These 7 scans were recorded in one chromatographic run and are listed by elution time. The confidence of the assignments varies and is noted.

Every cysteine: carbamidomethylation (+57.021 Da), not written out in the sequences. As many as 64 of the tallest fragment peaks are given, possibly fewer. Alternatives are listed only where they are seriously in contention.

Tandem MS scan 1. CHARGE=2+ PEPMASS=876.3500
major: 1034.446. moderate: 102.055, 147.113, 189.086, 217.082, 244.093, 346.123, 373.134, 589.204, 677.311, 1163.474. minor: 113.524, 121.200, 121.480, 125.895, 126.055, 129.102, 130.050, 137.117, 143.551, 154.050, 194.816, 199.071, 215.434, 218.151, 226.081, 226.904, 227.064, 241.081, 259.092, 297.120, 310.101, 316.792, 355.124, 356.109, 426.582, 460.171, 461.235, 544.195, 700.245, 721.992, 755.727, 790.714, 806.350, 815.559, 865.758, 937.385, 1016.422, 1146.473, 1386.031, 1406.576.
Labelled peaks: 147.11 is y1 +K, 218.15 is y2 +A, 461.24 is y4 +QN(+0.98), 677.31 is y6 +TD, 806.35 is y7 +E, 937.39 is y8 +M, 1034.45 is y9 +P, 1163.47 is y10 +E, 1406.58 is y12 +NE, 217.08 is b2 +SE, 346.12 is b3 +E, 460.17 is b4 +N, 589.20 is b5 +E, 129.10 is y1-H2O, 1016.42 is y9-H2O, 1146.47 is y10-NH3, 199.07 is b2-H2O, 700.25 is b6-H2O, 189.09 is a2, 226.08 is internal EN-H2O, 241.08 is internal EE-H2O, 244.09 is internal EN, 259.09 is internal EE, 355.12 is internal EEN-H2O, 373.13 is internal EEN, 102.06 is immonium E
Possible peptides:
- SEENEEPMETDQN(+0.98)AK | 60%
- SEENEEPMETDQ(+0.98)NAK | 40%
Too few site-determining ions to place the modification firmly.

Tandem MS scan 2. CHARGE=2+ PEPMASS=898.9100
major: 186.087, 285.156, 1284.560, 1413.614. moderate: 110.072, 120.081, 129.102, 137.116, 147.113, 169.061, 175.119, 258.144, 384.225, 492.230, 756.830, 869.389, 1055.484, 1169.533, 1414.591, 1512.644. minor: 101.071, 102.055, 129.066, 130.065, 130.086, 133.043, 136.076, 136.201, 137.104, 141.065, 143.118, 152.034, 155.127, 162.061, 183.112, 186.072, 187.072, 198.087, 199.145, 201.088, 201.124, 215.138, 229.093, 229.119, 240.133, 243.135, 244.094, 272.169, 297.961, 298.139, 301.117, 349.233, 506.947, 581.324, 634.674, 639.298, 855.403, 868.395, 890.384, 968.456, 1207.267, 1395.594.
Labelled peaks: 147.11 is y1 +K, 492.23 is y4 +SEE, 639.30 is y5 +F, 869.39 is y7 +TE, 968.46 is y8 +V, 1055.48 is y9 +S, 1169.53 is y10 +N, 1284.56 is y11 +N(+0.98), 1413.61 is y12 +E, 186.09 is b2 +GQ, 285.16 is b3 +V, 384.23 is b4 +V, 129.10 is y1-H2O, 130.09 is y1-NH3, 258.14 is y2-H2O, 1395.59 is y12-H2O, 169.06 is b2-NH3, 183.11 is internal VT-H2O, 199.15 is internal VV, 201.12 is internal VT, 229.12 is internal VE, 101.07 is immonium Q, 102.06 is immonium E, 120.08 is immonium F
Possible peptides:
- GQVVEN(+0.98)NSVTEFSEEK | 98%
Mods: deamidation on N6
Calculated mass: 1795.8112 Da

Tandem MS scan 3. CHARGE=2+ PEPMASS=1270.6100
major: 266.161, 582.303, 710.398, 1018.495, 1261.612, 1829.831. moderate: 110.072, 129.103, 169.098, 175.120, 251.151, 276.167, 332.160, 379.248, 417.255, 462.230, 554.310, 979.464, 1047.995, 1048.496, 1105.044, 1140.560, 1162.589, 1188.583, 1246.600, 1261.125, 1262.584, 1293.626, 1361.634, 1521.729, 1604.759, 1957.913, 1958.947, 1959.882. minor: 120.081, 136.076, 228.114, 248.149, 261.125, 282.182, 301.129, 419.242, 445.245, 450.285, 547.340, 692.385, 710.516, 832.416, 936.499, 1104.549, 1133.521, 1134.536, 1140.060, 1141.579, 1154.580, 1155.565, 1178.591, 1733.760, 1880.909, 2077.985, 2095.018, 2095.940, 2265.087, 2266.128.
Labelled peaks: 175.12 is y1 +R, 276.17 is y2 +T, 462.23 is y4 +GE, 832.42 is y8, 1018.50 is y9 +W, 1133.52 is y10 +D, 1246.60 is y11 +I, 1361.63 is y12 +D, 1829.83 is y16, 1957.91 is y17 +K, 979.46 is y17++, 1048.00 is y18++ +H, 1104.55 is y19++ +L, 1140.06 is y20++ +A, 1188.58 is y21++ +P, 261.13 is b2 +YP, 332.16 is b3 +A, 445.25 is b4 +L, 582.30 is b5 +H, 710.40 is b6 +K, 936.50 is b8 +PE, 1178.59 is b10 +NQ, 1293.63 is b11 +D, 1521.73 is b13 +ID, 2077.99 is b18, 692.39 is b6-H2O, 554.31 is a5, 1261.13 is precursor-H2O++, 1261.61 is precursor-NH3++, 169.10 is internal PA, 251.15 is internal LH, 266.16 is internal HK, 282.18 is internal PAL, 379.25 is internal LHK, 419.24 is internal PALH, 450.29 is internal ALHK, 110.07 is immonium H, 136.08 is immonium Y, 1048.50 is y18++ M+1, 1105.04 is y19++ M+1, 1140.56 is y20++ M+1
Possible peptides:
- YPALHKPENQDIDWGALEGETR as its M+1 isotope | 90%
Mods: none
Calculated mass: 2538.2139 Da

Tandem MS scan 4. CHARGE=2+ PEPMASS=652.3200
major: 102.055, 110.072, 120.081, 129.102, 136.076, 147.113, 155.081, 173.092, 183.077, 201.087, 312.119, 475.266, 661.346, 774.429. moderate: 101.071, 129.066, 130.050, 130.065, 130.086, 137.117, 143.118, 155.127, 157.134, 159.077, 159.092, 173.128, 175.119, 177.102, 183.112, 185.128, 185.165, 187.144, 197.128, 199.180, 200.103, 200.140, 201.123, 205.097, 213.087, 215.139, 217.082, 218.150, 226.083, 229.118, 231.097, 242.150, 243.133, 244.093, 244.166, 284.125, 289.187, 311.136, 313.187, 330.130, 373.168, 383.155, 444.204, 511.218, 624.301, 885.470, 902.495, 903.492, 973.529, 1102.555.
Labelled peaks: 147.11 is y1 +K, 218.15 is y2 +A, 289.19 is y3 +A, 475.27 is y4 +W, 661.35 is y5 +W, 774.43 is y6 +L, 902.50 is y7 +Q, 973.53 is y8 +A, 201.09 is b2 +EA, 330.13 is b3 +E, 129.10 is y1-H2O, 130.09 is y1-NH3, 200.14 is y2-H2O, 201.12 is y2-NH3, 885.47 is y7-NH3, 183.08 is b2-H2O, 312.12 is b3-H2O, 383.16 is b4-H2O, 511.22 is b5-H2O, 624.30 is b6-H2O, 102.06 is a1, 173.09 is a2, 200.10 is internal AQ, 242.15 is internal QL, 313.19 is internal AQL, 373.17 is internal WW, 444.20 is internal WWA, 101.07 is immonium Q, 159.09 is immonium W, 903.49 is y7 M+1
Possible peptides:
- EAEAQLWWAAK as its M+1 isotope | 90%
Mods: none
Calculated mass: 1301.6404 Da

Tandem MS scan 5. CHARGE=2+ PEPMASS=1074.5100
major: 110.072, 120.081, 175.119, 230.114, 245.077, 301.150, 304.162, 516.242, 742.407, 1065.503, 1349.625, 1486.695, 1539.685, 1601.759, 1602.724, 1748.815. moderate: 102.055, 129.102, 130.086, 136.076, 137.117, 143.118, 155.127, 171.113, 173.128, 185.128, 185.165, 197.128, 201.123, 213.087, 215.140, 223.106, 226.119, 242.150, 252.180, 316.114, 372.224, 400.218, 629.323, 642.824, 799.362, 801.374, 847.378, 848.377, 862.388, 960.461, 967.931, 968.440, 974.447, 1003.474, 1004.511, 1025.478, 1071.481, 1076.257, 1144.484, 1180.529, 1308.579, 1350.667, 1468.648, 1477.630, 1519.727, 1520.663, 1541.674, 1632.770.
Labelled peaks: 175.12 is y1 +R, 304.16 is y2 +E, 516.24 is y4 +PD, 629.32 is y5 +L, 742.41 is y6 +L, 1486.70 is y12, 1601.76 is y13 +N(+0.98), 801.37 is y13++, 1748.82 is y14 +F, 230.11 is b2 +TQ, 301.15 is b3 +A, 400.22 is b4 +V, 799.36 is b7 +FN(+0.98)H, 1144.48 is b10 +TED, 1519.73 is b13 +YVL, 1632.77 is b14 +L, 213.09 is b2-NH3, 372.22 is a4, 1065.50 is precursor-H2O++, 143.12 is internal AV-CO, 171.11 is internal AV, 245.08 is internal ED, 102.06 is immonium E, 110.07 is immonium H, 120.08 is immonium F, 136.08 is immonium Y
Possible peptides:
- TQAVFN(+0.98)HTEDYVLLPDER | 99%
Mods: deamidation on N6
Calculated mass: 2147.0171 Da

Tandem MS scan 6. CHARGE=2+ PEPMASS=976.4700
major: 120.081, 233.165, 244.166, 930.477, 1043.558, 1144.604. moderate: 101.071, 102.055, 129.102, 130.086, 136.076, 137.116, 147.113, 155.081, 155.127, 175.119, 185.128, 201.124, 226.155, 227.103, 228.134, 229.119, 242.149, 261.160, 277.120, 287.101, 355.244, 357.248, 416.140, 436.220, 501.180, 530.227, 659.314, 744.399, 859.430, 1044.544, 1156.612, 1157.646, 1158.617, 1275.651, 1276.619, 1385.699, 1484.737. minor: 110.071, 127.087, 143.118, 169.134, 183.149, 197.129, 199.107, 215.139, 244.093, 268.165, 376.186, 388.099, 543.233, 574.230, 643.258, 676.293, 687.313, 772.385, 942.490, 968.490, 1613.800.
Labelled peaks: 147.11 is y1 +K, 244.17 is y2 +P, 357.25 is y3 +L, 744.40 is y6 +CNL, 859.43 is y7 +D, 930.48 is y8 +A, 1043.56 is y9 +L, 1144.60 is y10 +T, 1275.65 is y11 +M, 261.16 is b2 +FL, 376.19 is b3 +D, 676.29 is b6 +GNE, 129.10 is y1-H2O, 130.09 is y1-NH3, 226.16 is y2-H2O, 530.23 is b5-NH3, 233.17 is a2, 185.13 is internal LA, 197.13 is internal TL-H2O, 201.12 is internal LD-CO, 215.14 is internal TL, 228.13 is internal NL, 229.12 is internal LD, 244.09 is internal NE, 416.14 is internal DGNE, 102.06 is immonium E, 120.08 is immonium F
Possible peptides:
- FLDGNEMTLADCNLLPK as its M+1 isotope | 90%
Mods: only the fixed ones
Calculated mass: 1949.9227 Da

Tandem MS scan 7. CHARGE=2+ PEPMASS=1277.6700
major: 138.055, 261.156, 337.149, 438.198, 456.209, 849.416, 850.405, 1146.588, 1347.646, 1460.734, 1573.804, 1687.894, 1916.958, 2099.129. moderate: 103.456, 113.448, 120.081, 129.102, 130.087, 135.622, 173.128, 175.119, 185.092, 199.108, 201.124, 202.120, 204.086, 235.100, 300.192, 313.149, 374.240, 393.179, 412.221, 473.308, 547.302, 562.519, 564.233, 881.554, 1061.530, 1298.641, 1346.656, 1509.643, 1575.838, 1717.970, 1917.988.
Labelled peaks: 261.16 is y2 +NK, 374.24 is y3 +L, 473.31 is y4 +V, 1460.73 is y13, 456.21 is b4, 129.10 is y1-H2O, 130.09 is y1-NH3, 337.15 is b3-H2O, 438.20 is b4-H2O, 849.42 is b8-H2O, 199.11 is a2, 173.13 is internal LS-CO, 201.12 is internal LS, 300.19 is internal SLV, 313.15 is internal PTN, 412.22 is internal PTNV
Possible peptides:
- EPQTPTNVIILSEAEEESLVLNK as its M+1 isotope | 70%
- EPQTPTN(+0.98)VIILSEAEEESLVLNK | 20%
Either deamidation, or the instrument picked a heavier isotope.

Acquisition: The sample was prepared from Homo sapiens. Digestion enzyme: trypsin. MS/MS fragmentation: HCD.